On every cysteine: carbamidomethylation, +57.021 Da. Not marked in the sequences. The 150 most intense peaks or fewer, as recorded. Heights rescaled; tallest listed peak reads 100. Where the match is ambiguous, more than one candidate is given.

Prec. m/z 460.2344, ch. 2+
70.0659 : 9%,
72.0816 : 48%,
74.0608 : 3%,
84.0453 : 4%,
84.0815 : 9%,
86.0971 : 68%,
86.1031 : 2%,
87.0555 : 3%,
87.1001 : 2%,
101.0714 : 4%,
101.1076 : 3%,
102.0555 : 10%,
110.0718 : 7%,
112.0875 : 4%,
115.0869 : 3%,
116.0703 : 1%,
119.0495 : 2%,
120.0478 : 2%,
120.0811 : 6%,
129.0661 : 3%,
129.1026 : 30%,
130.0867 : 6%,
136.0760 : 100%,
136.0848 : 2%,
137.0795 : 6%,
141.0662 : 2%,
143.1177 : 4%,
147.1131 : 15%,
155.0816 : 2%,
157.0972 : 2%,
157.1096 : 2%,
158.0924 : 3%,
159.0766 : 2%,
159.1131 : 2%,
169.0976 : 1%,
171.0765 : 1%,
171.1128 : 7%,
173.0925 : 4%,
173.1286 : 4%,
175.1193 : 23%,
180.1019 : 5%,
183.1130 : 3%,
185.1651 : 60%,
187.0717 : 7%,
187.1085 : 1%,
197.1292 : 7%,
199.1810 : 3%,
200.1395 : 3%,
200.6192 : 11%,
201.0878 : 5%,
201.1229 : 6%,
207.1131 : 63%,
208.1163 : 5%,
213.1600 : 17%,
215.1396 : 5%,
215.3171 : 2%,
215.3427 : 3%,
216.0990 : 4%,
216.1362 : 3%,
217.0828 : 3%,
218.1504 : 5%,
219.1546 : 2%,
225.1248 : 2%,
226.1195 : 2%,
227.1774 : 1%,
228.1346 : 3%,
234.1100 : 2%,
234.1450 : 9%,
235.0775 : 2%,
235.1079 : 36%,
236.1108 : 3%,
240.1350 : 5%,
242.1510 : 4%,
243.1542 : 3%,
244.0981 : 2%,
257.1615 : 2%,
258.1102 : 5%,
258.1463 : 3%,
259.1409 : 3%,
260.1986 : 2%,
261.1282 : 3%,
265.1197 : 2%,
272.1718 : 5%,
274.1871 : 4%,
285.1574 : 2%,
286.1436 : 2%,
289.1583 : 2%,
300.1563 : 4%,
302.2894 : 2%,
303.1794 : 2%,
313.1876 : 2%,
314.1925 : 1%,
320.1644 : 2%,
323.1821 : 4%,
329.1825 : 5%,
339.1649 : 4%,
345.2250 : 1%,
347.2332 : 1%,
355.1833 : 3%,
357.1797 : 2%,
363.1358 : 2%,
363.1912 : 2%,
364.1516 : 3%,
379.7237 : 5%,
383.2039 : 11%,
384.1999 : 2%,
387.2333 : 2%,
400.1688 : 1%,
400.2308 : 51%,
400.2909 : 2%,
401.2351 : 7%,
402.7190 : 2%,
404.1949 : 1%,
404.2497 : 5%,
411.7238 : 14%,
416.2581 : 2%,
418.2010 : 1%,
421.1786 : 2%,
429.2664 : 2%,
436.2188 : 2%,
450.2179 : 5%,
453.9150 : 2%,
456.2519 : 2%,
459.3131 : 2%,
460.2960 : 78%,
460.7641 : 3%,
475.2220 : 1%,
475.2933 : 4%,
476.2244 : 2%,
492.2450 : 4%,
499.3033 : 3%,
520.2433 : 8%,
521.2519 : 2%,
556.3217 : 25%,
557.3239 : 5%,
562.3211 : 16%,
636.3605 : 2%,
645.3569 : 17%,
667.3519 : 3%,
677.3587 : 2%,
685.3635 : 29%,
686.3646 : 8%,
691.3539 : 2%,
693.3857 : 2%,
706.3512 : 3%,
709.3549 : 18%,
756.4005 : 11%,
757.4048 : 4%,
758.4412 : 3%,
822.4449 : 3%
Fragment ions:
m/z 70.0659: imm. P
m/z 72.0816: imm. V
m/z 84.0453: imm. E-18
m/z 101.0714: internal-GA-28
m/z 102.0555: imm. E
m/z 112.0875: imm. R-17
m/z 129.0661: internal-GA
m/z 129.1026: internal-GV-28
m/z 136.0760: imm. Y
m/z 137.0795: imm. Y isotope
m/z 155.0816: internal-PG
m/z 157.0972: internal-GV
m/z 157.1096: y1-18
m/z 158.0924: y1-17
m/z 159.0766: internal-EG-28
m/z 173.0925: internal-AE-28
m/z 175.1193: y1
m/z 187.0717: internal-EG
m/z 197.1292: internal-VP
m/z 200.6192: y4(2+)
m/z 201.0878: internal-AE
m/z 201.1229: y4(2+) isotope
m/z 207.1131: a2
m/z 208.1163: a2 isotope
m/z 226.1195: internal-PGA
m/z 235.1079: b2
m/z 236.1108: b2 isotope
m/z 258.1102: internal-AEG
m/z 303.1794: y3
m/z 357.1797: internal-AEGV
m/z 364.1516: b3
m/z 383.2039: y4-17
m/z 400.2308: y4
m/z 401.2351: y4 isotope
m/z 492.2450: a5
m/z 499.3033: y5
m/z 520.2433: b5
m/z 556.3217: y6
m/z 557.3239: y6 isotope
m/z 667.3519: y7-18
m/z 685.3635: y7
m/z 686.3646: y7 isotope
m/z 756.4005: y8
m/z 757.4048: y8 isotope
Top hit: YAEGVPGAR [99%]
Mods: none
Formula: C40H62N12O13
Calculated mass: 918.4559 Da
Error: -1.8 ppm
Share of listed intensity explained: 50%
Bond coverage: 7 of 8
From protein: Serine hydroxymethyltransferase (SHMT2, D8LFD6)
Position in protein: 63-71
Organism: Ectocarpus siliculosus
Order taken from the database: G7-A8

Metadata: Sample: Ectocarpus siliculosus. Conditions of this sample: strain: Ec32; material: histones from isolated nuclei; extract: acid-extracted histones, SDS-PAGE gel band, protease digest. Proteolysis: trypsin. Fragmentation was carried out by HCD, with Q Exactive HF-X as the instrument.